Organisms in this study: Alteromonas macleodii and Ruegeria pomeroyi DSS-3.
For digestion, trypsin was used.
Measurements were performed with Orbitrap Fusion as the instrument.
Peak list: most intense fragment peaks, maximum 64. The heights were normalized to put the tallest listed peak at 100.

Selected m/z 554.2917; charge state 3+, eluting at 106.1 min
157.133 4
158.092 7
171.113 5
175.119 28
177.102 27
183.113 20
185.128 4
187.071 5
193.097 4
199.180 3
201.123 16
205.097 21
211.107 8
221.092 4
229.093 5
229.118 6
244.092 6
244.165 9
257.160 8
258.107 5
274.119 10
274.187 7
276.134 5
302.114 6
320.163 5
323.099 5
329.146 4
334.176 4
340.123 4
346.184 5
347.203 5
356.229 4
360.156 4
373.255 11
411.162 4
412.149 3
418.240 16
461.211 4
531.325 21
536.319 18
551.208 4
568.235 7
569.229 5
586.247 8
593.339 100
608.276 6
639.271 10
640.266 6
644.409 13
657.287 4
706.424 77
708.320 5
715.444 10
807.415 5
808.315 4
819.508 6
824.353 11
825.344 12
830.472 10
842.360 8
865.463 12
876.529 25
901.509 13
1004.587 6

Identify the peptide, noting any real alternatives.
EVENNAQGILGYVVR (prob. 0.99)

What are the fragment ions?
593.339 [y_5], 706.424 [y_6], 175.119 [y_1], 876.529 [y_8], 536.319 [y_4], 201.123 [a_2], 373.255 [y_3], 824.353 [b_8-H2O], 639.271 [b_6-H2O], 586.247 [b_5], 842.360 [b_8], 257.160 [y_2-NH3], 211.107 [b_2-H2O], 568.235 [b_5-H2O], 274.187 [y_2], 158.092 [y_1-NH3], 229.118 [b_2], 819.508 [y_7], 1004.587 [y_9], 244.092 [internal-EN], 171.113 [internal-GI], 229.093 [internal-NN], 334.176 [internal-LGY], 221.092 [internal-GY], 356.229 [y_3-NH3], 657.287 [b_6], 193.097 [internal-GY-CO]
Apparently also in the isolation window: GFADALIAATR [z=2] - 205.097 [b_2], 276.134 [b_3], 347.203 [y_3], 418.240 [y_4], 531.325 [y_5], 644.409 [y_6], 715.444 [y_7], 830.472 [y_8], 901.509 [y_9]